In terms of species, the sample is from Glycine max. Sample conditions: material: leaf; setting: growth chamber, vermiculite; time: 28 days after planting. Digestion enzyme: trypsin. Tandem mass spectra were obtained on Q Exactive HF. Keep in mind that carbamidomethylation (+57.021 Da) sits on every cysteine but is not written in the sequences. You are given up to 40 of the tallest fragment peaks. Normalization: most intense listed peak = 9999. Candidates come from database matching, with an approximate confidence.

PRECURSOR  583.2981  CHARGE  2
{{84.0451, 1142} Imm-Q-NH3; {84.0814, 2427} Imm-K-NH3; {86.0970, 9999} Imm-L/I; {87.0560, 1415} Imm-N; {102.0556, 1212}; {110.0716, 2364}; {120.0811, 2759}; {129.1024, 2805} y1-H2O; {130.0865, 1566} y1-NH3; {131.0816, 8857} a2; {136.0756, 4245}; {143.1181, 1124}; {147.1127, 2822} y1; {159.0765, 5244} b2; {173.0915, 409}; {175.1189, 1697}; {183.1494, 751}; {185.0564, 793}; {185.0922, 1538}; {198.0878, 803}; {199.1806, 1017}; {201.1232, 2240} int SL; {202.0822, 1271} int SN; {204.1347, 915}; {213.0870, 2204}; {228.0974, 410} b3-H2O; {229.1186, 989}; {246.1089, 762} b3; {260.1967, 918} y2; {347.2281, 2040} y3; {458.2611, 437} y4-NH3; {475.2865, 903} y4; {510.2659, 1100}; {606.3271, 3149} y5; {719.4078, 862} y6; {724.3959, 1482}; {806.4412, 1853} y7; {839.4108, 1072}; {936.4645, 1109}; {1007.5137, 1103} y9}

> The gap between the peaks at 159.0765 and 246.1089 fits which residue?
A gap of 87.0324 fits serine (S), residue mass 87.0320.

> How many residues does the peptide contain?
Number of residues: 11.

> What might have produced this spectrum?
SASNSLMQSLK
Match confidence: 99%